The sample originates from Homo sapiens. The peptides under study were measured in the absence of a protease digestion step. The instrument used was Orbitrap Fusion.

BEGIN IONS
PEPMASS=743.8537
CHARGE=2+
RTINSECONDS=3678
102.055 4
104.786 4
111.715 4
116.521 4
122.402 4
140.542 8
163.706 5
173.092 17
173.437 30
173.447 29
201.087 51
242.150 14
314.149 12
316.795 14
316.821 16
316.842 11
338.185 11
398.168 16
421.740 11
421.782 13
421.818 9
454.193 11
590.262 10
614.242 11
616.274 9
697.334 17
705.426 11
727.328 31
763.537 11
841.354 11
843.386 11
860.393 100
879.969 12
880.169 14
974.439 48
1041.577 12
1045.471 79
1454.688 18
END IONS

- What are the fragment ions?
  102.055	imm. E
173.092	a2
201.087	b2
242.150	int(LQ)
338.185	y2
616.274	y4
860.393	y6
974.439	y7
1045.471	y8

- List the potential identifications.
  AELQANPFYDRY (0.99)

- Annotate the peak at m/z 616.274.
  The ion observed at m/z 616.274 is y4. It represents the last 4 residues (YDRY), charge 1+.